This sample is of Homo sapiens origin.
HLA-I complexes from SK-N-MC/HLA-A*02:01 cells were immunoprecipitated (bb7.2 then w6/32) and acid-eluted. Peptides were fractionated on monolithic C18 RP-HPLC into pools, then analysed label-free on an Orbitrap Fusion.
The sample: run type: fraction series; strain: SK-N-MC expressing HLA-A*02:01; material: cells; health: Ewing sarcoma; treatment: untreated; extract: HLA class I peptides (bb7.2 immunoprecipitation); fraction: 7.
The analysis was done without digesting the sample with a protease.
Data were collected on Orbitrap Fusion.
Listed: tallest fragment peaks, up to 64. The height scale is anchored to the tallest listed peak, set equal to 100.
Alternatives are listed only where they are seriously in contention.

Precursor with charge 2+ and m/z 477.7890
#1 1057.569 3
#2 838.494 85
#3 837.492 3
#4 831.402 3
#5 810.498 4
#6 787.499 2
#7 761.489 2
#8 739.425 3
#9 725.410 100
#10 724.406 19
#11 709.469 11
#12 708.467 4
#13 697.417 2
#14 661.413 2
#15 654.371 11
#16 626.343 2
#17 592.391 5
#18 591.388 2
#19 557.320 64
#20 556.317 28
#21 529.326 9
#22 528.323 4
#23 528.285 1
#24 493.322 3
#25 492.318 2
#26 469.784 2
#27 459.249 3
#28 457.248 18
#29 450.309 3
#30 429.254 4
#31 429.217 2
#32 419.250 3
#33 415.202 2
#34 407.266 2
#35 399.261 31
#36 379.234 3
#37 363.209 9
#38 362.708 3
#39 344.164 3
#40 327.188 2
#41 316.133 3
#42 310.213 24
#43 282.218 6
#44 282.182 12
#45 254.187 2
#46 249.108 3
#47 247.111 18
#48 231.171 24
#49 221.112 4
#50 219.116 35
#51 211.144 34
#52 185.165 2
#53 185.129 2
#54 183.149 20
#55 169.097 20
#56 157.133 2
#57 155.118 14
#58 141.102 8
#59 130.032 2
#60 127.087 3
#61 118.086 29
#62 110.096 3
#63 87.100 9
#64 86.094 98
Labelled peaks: y1 +V (118.086) | y2 +L (231.171) | y4 +PA (399.261) | y7 +PLV (708.467) | b2 +M[+15.9949]V (247.111) | b3 +P (344.164) | b4 +L (457.248) | b5 +V (556.317) | b7 +PA (724.406) | b8 +L (837.492) | b5-CH4SO (492.318) | a2 (219.116) | a4 (429.254) | a5 (528.323) | internal PAL (282.182) | internal VPL (310.213) | internal PLVP (407.266) | internal PLVPAL (591.388) | Imm-L/I (86.094)
Peptide call: M[+15.9949]VPLVPALV (confidence 0.99)
Modifications: oxidation on M1 | Chemical formula: C45H79N9O11S | Intensity explained: 43% | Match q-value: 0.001 | Source protein: Receptor-type tyrosine-protein phosphatase F (PTPRF, P10586) | Residues: 11-19 | Species: Homo sapiens | Neutral mass: 953.563 Da | Order not shown by the fragments: M1-V2, P6-A7